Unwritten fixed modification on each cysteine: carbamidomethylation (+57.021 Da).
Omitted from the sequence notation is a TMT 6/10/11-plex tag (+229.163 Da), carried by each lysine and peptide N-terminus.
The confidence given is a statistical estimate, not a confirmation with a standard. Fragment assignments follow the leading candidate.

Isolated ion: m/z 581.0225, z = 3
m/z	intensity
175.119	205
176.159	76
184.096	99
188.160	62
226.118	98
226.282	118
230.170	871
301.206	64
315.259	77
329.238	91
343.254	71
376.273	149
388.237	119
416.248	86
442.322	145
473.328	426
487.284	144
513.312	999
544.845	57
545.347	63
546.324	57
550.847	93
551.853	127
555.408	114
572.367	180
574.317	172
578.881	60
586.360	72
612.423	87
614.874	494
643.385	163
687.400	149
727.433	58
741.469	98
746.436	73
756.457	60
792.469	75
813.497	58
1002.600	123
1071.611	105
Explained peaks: 175.119: y1 +R, 513.312: y4 +PQI, 416.248: b1 +W, 487.284: b2 +A, 586.360: b3 +V, 756.457: b5 +GI, 614.874: b7 2+ +KD, 727.433: b9 2+ +PQ, 230.170: cleaved tag
Rank 1: WAVGIKDPQIR - very high, 99%
Modified residues: only the fixed ones | Molecular formula: C75[13C]8H135N19[15N]2O19 | Monoisotopic mass: 1740.0452 Da | Mass error: +0.3 ppm | From protein: Lysine-specific demethylase 2A (KDM2A, Q9Y2K7) | Residues: 1010-1020 | Order taken from the database: G4-I5, K6-D7, P8-Q9

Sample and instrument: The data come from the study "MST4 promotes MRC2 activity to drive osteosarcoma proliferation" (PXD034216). Sample from Homo sapiens. Recorded for this sample: strain: SaOS-2; material: osteosarcoma cells; tmt mix: MST4 overexpression and empty vector control, three replicates each. Proteins were digested with trypsin. The instrument was Orbitrap Fusion, and the fragmentation method was HCD.